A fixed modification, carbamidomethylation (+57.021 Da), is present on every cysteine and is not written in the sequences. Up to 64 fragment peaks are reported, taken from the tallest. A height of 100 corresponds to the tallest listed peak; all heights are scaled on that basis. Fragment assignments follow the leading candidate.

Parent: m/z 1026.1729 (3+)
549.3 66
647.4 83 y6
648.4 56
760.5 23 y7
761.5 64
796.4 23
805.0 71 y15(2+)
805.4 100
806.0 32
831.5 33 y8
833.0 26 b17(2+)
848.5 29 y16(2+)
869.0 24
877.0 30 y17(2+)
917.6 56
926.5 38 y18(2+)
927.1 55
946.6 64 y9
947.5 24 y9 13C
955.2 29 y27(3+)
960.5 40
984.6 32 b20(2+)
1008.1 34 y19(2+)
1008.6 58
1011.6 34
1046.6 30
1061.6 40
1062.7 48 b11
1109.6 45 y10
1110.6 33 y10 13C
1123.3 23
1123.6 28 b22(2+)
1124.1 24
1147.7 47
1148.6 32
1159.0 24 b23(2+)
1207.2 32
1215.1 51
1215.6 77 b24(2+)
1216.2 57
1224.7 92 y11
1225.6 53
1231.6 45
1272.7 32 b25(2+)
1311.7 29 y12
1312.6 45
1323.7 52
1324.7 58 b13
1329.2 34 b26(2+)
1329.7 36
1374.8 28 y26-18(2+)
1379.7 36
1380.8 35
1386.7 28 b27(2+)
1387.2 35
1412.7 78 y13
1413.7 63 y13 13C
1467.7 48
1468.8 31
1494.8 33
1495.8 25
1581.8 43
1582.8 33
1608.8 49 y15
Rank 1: GGVPMIHGN[Deamidated]VVYVGSPVTSDYDAINLDTGK
Reliability: 0.75
Not ruled out: something unlisted (prob. 0.25)
Precursor neutral mass: 3075.497 Da

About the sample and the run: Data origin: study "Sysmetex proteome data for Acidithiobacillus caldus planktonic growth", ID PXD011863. The material is from Acidithiobacillus caldus. Part of a biomining project studying planktonic and mineral-attached (biofilm) cells of acidophilic bacteria during chalcopyrite bioleaching, alone or in combinations and inoculation orders. This dataset holds proteomes of planktonic Acidithiobacillus caldus cells. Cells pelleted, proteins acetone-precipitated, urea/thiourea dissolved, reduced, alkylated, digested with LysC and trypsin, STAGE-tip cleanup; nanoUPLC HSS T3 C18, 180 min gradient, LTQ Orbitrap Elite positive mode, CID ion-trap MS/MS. Sample details: material: planktonic cells. Digestion was done with trypsin. The measurements were made on LTQ Orbitrap Elite. Fragment masses are of low resolution, good to about 0.5 m/z.